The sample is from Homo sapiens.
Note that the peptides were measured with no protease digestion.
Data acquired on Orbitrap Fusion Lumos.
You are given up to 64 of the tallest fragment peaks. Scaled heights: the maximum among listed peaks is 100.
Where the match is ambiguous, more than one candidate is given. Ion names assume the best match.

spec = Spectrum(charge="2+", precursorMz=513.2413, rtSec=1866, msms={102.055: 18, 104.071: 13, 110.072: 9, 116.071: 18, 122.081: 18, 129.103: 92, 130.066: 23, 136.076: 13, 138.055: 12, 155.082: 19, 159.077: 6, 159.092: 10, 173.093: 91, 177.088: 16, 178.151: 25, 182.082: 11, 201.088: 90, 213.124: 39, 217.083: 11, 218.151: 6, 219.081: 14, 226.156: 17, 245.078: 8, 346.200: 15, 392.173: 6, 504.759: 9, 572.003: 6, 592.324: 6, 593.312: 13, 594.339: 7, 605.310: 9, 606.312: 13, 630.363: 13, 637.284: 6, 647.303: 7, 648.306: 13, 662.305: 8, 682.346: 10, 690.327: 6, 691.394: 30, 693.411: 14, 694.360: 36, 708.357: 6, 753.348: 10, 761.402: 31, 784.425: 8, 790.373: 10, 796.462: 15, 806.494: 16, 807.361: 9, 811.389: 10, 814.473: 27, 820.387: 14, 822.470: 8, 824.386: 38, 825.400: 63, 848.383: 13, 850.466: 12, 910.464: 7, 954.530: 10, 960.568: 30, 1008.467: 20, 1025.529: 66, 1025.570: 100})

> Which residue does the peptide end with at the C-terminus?
Alanine, symbol A.

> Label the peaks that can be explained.
593.31 is y(5) | 694.36 is y(6) +T | 825.40 is y(7) +M | 201.09 is b(2) +AE | 690.33 is b(6) | 630.36 is y(6)-CH4SO | 761.40 is y(7)-CH4SO | 173.09 is a(2) | 102.06 is immonium E

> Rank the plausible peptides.
#1 AEMTTRM(ox)VA (confidence 0.99)